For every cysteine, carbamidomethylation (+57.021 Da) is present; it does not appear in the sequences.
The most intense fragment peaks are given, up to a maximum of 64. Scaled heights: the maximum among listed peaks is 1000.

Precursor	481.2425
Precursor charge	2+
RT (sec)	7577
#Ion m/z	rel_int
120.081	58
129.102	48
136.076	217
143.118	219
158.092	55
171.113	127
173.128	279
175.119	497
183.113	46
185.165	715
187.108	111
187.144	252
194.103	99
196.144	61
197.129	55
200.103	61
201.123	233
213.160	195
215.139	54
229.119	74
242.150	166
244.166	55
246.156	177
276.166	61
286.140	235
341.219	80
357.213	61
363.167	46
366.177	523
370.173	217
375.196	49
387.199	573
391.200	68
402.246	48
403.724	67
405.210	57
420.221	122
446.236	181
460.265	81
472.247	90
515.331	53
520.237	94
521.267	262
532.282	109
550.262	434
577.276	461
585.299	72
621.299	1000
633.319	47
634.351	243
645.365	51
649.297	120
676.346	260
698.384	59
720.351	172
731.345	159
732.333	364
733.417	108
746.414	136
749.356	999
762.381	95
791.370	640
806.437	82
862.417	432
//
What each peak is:
- 175.12: y1 +R
- 246.16: y2 +A
- 375.20: y3 +E
- 446.24: y4 +A
- 577.28: y5 +M
- 676.35: y6 +V
- 791.37: y7 +D
- 862.42: y8 +A
- 171.11: b2 +VA
- 286.14: b3 +D
- 158.09: y1-17
- 143.12: a2
Shortlist:
  VADVMAEAR | 99%
Share of listed intensity explained: 26% | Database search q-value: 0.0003 | Protein match: Conserved protein (Rv3269, P96874) | Taxon: Mycobacterium tuberculosis | Measured neutral mass: 960.470 Da | Residues whose order the peaks leave open: none

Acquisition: Sample organism: Mycobacterium tuberculosis H37Rv. The protease used was trypsin. Instrument for these spectra: Orbitrap Eclipse.